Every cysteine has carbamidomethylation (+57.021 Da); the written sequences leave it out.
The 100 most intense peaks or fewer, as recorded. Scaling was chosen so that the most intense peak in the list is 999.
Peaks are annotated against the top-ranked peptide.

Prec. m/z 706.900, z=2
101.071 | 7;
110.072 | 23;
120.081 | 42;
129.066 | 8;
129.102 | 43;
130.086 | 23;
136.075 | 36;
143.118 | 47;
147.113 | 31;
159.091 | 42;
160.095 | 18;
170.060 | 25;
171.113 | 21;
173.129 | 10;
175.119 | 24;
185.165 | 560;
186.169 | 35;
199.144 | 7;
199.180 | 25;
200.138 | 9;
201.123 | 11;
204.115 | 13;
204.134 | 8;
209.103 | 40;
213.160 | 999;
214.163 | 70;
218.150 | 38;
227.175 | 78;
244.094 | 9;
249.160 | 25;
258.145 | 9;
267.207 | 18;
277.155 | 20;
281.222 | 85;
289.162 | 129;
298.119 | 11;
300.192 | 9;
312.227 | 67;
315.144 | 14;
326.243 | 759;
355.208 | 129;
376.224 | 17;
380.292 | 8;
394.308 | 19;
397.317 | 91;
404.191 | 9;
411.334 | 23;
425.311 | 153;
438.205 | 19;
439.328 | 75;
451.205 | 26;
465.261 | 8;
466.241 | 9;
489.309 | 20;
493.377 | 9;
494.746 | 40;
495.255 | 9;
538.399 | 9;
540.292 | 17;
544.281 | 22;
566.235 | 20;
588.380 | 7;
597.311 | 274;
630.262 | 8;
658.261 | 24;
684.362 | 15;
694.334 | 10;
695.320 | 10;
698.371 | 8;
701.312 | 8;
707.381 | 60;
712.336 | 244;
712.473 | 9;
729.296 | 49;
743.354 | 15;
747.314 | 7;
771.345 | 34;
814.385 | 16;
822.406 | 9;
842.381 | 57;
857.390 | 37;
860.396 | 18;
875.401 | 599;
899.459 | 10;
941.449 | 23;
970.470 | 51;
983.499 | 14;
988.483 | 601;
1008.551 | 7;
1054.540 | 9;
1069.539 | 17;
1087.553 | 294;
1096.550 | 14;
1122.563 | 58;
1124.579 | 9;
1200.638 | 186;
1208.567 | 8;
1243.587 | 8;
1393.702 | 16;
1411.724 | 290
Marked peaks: Q immonium = 101.07 | H immonium = 110.07 | y1-H2O = 129.10 | y1-NH3 = 130.09 | Y immonium = 136.08 | y1 = 147.11 | a2 = 185.17 | a2 isotope = 186.17 | int. LL-CO = 199.18 | y2-H2O = 200.14 | y2-NH3 = 201.12 | int. HA = 209.10 | b2 = 213.16 | b2 isotope = 214.16 | y2 = 218.15 | int. LL = 227.18 | int. LY-CO = 249.16 | int. LY = 277.16 | b3 = 326.24 | y3 = 355.21 | int. VLY = 376.22 | a4 = 397.32 | b4 = 425.31 | y8++ = 438.21 | int. LLVL = 439.33 | y4-NH3 = 466.24 | int. LVLY = 489.31 | y9++ = 494.75 | b5 = 538.40 | y5 = 540.29 | y10++ = 544.28 | y6 = 597.31 | y7 = 712.34 | y8-H2O = 857.39 | y8 = 875.40 | y9-H2O = 970.47 | y9 = 988.48 | y10-H2O = 1069.54 | y10 = 1087.55 | y11 = 1200.64
Interpretation: VLLVLYDGGQHAK
Confidence in the match: secure
Formula: C65H105N17O18; Monoisotopic mass: 1411.7823 Da; Explained intensity: 78%; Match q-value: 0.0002; Observed mass: 1411.785 Da

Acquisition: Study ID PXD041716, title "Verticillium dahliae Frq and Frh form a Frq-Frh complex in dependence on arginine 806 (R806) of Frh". The sample is from Verticillium dahliae JR2. Sample conditions: strain: JR2; material: mycelium; medium: simulated xylem medium; time: 2 days; extract: GFP pull-down eluate. Proteolysis was carried out with trypsin. Spectra from Q Exactive HF. Multiply charged fragments may be listed at their singly charged m/z, since the data were charge-deconvoluted.